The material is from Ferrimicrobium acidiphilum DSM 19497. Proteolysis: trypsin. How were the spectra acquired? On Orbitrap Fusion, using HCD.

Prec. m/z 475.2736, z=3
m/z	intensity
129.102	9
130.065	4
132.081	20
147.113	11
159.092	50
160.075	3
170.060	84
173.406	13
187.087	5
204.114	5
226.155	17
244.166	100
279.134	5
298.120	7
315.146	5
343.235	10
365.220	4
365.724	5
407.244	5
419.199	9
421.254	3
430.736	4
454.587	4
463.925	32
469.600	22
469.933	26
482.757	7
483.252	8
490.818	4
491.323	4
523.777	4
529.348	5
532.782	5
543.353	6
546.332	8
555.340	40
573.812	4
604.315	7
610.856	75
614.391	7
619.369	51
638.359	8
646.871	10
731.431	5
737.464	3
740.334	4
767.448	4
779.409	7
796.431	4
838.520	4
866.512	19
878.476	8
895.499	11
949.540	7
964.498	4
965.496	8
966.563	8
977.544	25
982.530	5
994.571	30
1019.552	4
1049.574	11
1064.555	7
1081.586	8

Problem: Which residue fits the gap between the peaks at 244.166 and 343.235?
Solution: That is a gap of 99.069, so it matches valine (V) (residue mass 99.068).

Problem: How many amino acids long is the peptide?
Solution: 12 residues long.

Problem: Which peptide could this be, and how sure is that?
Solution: WQERPLATVVPK
Match probability: 99%

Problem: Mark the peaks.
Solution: 147.113 = y1 | 244.166 = y2 | 343.235 = y3 | 543.353 = y5 | 614.391 = y6 | 490.818 = y9^2 | 555.340 = y10^2 | 619.369 = y11^2 | 315.146 = b2 | 1081.586 = b9 | 129.102 = y1-H2O | 226.155 = y2-H2O | 546.332 = y10-H2O^2 | 610.856 = y11-NH3^2 | 298.120 = b2-NH3 | 964.498 = b8-H2O | 965.496 = b8-NH3 | 482.757 = b8-H2O^2 | 483.252 = b8-NH3^2 | 1064.555 = b9-NH3 | 532.782 = b9-NH3^2 | 469.600 = parent-NH3^3 | 159.092 = imm. W | 469.933 = parent-NH3^3+i | 491.323 = y9^2+i

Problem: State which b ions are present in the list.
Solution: b2 and b9.

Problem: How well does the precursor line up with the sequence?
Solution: Since the calculated m/z is 475.2734, the error works out to +0.4 ppm.

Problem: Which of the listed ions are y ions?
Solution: y1, y2, y3, y5, y6, y9, y10 and y11.